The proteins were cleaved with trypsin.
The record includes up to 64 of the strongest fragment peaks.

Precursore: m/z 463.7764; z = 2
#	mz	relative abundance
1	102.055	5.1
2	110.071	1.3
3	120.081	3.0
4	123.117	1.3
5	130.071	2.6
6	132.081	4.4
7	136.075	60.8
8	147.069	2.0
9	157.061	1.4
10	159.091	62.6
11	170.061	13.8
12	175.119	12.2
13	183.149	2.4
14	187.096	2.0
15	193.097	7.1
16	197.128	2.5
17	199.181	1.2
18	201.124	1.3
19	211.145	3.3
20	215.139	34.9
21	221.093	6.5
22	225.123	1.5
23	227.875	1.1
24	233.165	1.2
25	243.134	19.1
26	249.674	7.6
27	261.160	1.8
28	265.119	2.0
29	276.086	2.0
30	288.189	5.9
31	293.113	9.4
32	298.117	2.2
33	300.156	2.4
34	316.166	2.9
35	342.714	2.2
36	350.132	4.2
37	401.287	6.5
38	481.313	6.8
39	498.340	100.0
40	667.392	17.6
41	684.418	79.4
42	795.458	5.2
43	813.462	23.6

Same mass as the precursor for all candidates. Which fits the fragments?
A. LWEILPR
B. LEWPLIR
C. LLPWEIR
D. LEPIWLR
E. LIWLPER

Option B: LEWPLIR. The matched b and y ions number 4 for A, 8 for B, 2 for C, 5 for D and 2 for E.

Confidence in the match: 99%
Fragment annotation: 102.055: Imm-E; 159.091: Imm-W; 175.119: y1+; 183.149: int. PL-CO; 211.145: int. PL; 215.139: a2+; 225.123: b2-H2O+; 243.134: b2+; 249.674: y4++; 342.714: y5++; 401.287: y3+; 481.313: y4-NH3+; 498.340: y4+; 667.392: y5-NH3+; 684.418: y5+; 795.458: y6-H2O+; 813.462: y6+